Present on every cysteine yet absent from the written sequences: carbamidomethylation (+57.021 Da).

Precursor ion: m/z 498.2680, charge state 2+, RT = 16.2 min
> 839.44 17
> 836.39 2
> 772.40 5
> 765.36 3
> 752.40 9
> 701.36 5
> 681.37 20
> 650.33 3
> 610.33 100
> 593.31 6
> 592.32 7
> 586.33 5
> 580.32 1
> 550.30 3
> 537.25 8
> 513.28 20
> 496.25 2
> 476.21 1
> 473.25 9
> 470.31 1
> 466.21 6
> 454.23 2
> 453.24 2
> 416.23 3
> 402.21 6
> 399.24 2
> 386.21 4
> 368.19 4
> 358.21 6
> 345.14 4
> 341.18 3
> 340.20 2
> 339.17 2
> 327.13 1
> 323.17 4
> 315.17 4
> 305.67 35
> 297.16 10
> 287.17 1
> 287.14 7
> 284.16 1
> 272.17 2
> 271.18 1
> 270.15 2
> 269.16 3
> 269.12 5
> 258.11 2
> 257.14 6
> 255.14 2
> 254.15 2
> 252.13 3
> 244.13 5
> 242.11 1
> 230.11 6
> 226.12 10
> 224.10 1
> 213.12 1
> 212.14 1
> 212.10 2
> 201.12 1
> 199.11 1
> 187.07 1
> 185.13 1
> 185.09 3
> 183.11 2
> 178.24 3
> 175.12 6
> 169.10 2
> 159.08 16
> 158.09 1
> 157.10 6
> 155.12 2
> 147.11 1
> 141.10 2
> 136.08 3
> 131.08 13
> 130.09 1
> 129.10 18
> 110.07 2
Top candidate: GVSAAPPGSPR - very strong, 99%
Modifications: none
Precursor error: +1.9 ppm
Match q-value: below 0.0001
Precursor neutral mass: 994.521 Da
Residues the ladder does not order: G1-V2, G8-S9
Peak labels: 175.12 is y1; 272.17 is y2; 416.23 is y4; 513.28 is y5; 257.14 is y5++; 610.33 is y6; 305.67 is y6++; 681.37 is y7; 752.40 is y8; 839.44 is y9; 157.10 is b2; 244.13 is b3; 315.17 is b4; 386.21 is b5; 158.09 is y1-NH3; 255.14 is y2-NH3; 496.25 is y5-NH3; 592.32 is y6-H2O; 593.31 is y6-NH3; 226.12 is b3-H2O; 297.16 is b4-H2O; 368.19 is b5-H2O; 129.10 is a2; 287.17 is a4; 358.21 is a5; 131.08 is int SA-CO; 141.10 is int AP-CO; 159.08 is int SA; 169.10 is int AP; 185.09 is int SP; 212.10 is int SAA-H2O; 224.10 is int PGS-H2O; 230.11 is int SAA; 242.11 is int PGS; 252.13 is int PPG; 323.17 is int APPG; 339.17 is int PPGS

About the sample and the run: The sample under study is from Moorella thermoacetica ATCC 39073. Recorded for this sample: strain: ATCC 39073. enzyme=trypsin. Fragment spectra were generated by HCD and measured on Orbitrap Fusion Lumos.